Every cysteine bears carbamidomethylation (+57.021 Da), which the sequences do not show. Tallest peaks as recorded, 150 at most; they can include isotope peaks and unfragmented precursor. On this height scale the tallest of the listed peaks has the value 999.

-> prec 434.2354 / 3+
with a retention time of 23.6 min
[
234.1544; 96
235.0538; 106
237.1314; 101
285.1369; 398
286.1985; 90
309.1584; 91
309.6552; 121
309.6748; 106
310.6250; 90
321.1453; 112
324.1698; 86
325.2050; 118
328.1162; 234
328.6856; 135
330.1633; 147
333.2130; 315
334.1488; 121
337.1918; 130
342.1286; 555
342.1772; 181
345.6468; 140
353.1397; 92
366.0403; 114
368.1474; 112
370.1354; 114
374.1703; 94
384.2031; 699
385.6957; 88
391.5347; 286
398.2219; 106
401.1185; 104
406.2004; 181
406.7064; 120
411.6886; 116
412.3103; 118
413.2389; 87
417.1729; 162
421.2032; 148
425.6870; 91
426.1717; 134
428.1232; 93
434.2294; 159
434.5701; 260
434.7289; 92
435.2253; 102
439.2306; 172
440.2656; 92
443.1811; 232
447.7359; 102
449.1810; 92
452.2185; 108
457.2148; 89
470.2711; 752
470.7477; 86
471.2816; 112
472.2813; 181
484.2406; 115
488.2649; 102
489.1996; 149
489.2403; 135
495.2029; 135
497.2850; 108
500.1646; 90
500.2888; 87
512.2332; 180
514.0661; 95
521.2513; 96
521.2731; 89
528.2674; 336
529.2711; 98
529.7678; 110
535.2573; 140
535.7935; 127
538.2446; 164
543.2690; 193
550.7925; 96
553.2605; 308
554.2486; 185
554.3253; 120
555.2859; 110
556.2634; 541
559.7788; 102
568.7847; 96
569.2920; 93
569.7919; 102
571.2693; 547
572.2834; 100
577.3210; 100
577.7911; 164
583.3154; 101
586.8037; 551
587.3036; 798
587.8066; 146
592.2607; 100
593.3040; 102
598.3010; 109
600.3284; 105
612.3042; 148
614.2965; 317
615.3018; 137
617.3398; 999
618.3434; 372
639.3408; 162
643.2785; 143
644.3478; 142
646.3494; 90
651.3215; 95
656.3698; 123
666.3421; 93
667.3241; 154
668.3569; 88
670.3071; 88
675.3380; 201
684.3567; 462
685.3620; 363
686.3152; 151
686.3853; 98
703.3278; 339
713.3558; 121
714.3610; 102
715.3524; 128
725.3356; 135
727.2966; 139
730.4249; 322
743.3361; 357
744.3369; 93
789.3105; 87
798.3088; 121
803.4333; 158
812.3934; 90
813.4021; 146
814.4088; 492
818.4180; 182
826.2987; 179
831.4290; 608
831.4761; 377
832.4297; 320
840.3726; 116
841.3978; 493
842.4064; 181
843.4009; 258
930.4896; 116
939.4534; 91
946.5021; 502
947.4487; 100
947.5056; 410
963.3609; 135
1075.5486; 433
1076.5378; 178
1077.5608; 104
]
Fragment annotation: y3 +VSK at 333.2130 | y4 +H at 470.2711 | y5 +F at 617.3398 | y6 +L at 730.4249 | y7 +T at 831.4761 | y8 +D at 946.5021 | y9 +E at 1075.5486 | y10(2+) +P at 586.8037 | y10(3+) at 391.5347 | b5 at 571.2693 | b6 +L at 684.3567 | b7 +F at 831.4290 | b10(2+) +HVS at 577.7911 | y9-NH3(2+) at 529.7678 | b3-H2O at 337.1918 | b4-H2O at 452.2185 | b5-H2O at 553.2605 | b5-NH3 at 554.2486 | b6-H2O at 666.3421 | b6-NH3 at 667.3241 | b7-H2O at 813.4021 | b7-NH3 at 814.4088 | b10-H2O(2+) at 568.7847 | a7 at 803.4333 | int DTL at 330.1633 | int PED at 342.1286 | int FHV at 384.2031 | int LFH at 398.2219 | int PEDT at 443.1811 | int LFHV at 497.2850 | int PEDTL at 556.2634 | int PEDTLF at 703.3278 | y10(2+)+i at 587.3036 | y10(2+)+2i at 587.8066 | y5+i at 618.3434 | b6+i at 685.3620 | b7+i at 832.4297 | y8+i at 947.5056
Candidate: KPEDTLFHVSK
P(correct): 99%
Modified residues: none; Formula: C59H93N15O18; Calculated monoisotopic mass: 1299.6823 Da; Backbone bonds with an ion: 9 of 10; Observed mass: 1299.684 Da; Order not shown by the fragments: V9-S10

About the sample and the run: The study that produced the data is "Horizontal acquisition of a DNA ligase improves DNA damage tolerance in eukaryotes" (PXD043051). Species sampled: Adineta vaga. Conditions of this sample: material: whole animal soluble protein extract. Enzyme used for proteolysis: trypsin. Instrument for these spectra: timsTOF Pro.